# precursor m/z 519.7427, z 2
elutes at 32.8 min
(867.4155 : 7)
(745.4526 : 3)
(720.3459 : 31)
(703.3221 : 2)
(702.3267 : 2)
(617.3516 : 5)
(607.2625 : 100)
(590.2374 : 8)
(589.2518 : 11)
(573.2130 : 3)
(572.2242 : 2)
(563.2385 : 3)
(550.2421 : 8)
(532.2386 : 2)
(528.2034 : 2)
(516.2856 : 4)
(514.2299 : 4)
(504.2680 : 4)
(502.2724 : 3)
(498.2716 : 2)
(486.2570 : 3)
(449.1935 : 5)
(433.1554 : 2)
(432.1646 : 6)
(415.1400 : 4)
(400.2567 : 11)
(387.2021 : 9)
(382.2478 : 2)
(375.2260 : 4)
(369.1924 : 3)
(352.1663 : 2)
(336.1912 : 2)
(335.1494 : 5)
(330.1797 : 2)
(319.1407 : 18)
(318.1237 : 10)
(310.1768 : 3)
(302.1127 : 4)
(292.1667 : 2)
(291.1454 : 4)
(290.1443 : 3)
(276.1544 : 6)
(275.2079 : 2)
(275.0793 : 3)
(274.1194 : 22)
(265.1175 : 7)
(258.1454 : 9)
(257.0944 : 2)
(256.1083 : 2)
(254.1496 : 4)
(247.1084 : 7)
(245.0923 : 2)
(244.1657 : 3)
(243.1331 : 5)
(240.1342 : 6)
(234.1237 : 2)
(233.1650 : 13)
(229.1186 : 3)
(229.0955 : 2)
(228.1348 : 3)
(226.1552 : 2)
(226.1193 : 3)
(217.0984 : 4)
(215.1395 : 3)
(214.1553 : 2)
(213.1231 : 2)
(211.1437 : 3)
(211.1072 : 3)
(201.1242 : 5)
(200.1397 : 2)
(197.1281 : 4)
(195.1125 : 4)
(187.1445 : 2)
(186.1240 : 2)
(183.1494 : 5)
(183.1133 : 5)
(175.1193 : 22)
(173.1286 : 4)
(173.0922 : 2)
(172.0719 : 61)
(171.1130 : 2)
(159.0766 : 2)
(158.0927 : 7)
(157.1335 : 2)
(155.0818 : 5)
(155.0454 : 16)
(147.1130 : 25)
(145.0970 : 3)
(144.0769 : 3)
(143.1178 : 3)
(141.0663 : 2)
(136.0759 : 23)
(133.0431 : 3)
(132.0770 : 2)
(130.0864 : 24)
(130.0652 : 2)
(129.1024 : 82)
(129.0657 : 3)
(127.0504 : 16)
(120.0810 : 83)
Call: GNFIGTNC[Carbamidomethyl]R - almost certain
Mods: carbamidomethylation on C8; Elemental formula: C42H67N15O14S; Error: -0.4 ppm; Cleavages seen: 7 of 8; From protein: Lipoprotein, putative (TDE_2775, Q73J02); Position in protein: 108-116; Protein's organism: Treponema denticola; Precursor neutral mass: 1037.471 Da
Ions assigned:
y1 +R: 175.12
y2 +C[Carbamidomethyl]: 335.15
y3 +N: 449.19
y4 +T: 550.24
y5 +G: 607.26
y6 +I: 720.35
y7 +F: 867.42
b2 +GN: 172.07
b3 +F: 319.14
y1-NH3: 158.09
y2-NH3: 318.12
y3-NH3: 432.16
y5-H2O: 589.25
y5-NH3: 590.24
y6-NH3: 703.32
y6-NH3++: 352.17
b2-NH3: 155.05
b3-NH3: 302.11
a2: 144.08
a3: 291.15
internal-GT-H2O: 141.07
internal-IG-CO: 143.12
internal-GT: 159.08
internal-IG: 171.11
internal-NC[Carbamidomethyl]: 275.08
imm F: 120.08
imm C(cam): 133.04

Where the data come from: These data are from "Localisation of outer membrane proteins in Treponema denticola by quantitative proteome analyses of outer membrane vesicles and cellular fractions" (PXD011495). Material from Treponema denticola ATCC 35405 was analysed. Recorded for this sample: strain: ATCC 35405. Protein cleavage by trypsin. Mass spectrometer: Q Exactive. Fragmentation method: HCD.